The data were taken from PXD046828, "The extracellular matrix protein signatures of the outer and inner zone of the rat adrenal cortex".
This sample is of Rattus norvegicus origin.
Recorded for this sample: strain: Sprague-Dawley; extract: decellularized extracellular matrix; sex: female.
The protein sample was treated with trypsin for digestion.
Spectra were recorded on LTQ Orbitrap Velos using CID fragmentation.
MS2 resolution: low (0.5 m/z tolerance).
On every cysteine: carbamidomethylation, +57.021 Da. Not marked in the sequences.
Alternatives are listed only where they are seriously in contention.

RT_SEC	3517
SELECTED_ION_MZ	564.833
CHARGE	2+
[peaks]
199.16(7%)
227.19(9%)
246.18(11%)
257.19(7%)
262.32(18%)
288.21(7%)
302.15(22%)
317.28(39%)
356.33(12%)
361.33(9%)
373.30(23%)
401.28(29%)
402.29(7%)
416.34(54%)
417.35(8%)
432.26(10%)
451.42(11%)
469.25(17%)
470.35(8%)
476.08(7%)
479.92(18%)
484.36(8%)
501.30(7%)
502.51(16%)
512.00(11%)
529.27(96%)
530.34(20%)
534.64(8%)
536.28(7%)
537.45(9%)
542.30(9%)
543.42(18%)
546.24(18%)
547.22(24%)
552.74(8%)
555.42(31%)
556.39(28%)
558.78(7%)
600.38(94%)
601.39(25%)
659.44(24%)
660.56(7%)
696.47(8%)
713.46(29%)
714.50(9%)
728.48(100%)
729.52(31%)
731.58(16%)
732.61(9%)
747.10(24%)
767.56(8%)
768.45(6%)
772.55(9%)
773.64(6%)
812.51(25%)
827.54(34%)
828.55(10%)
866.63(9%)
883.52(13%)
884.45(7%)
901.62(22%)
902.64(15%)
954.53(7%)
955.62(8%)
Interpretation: LGMVQAIVAAR (99%)
Formula: C49H89N15O13S
Monoisotopic mass: 1127.6485 Da
Explained intensity: 61%
Cleavages seen: 8 of 10
From protein: Laminin subunit beta-2 (Lamb2, P15800)
Residues: 1241-1251
Protein's organism: Rattus norvegicus
Precursor neutral mass: 1127.651 Da
Peak annotations: y2 246.18, y3 317.28, y4 416.34, y6 600.38, y7 728.48, y8 827.54, y9^2+ 479.92, b3 302.15, b4 401.28, b7 713.46, b8 812.51, b9 883.52, b10 954.53, b7-NH3 696.47, a4 373.30, a5 501.30, b5 or y5 529.27, precursor-H2O^2+ 555.42, b4 13C 402.29, y4 13C 417.35, y6 13C 601.39, b7 13C 714.50, y7 13C 729.52, y8 13C 828.55, b9 13C 884.45